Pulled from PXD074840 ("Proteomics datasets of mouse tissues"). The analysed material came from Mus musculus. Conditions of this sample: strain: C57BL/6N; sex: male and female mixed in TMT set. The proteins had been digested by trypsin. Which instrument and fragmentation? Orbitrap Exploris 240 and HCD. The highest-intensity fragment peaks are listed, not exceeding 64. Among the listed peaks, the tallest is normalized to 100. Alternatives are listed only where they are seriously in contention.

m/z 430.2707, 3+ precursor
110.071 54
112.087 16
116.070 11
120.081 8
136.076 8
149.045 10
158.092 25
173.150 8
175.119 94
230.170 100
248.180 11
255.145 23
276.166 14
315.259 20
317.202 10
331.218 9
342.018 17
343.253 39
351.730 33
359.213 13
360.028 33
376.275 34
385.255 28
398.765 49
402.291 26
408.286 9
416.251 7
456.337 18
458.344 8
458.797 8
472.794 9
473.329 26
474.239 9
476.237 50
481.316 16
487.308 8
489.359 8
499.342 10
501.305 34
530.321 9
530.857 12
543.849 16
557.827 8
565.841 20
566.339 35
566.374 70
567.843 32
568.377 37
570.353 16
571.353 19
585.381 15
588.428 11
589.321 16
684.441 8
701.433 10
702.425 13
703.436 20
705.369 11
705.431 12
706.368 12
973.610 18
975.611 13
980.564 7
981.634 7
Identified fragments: y1 +R at 175.119, y5(2+) at 408.286, b1 +(+229.16)-E at 359.213, b2 +D at 474.239, b3(2+) +K(+229.16) at 416.251, b4(2+) +L at 472.794, b5(2+) +G at 501.305, y1-17 at 158.092, a1 at 331.218, immonium R-17 at 112.087, cleaved tag at 230.170
Likeliest peptide: (+229.16)-EDK(+229.16)LGIR [confident, 99%]
Molecular formula: C51[13C]8H103N13[15N]2O16
Theoretical neutral mass: 1287.7916 Da
Mass error: -1.1 ppm
Backbone bonds with an ion: 6 of 6
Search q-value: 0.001
Observed mass: 1287.790 Da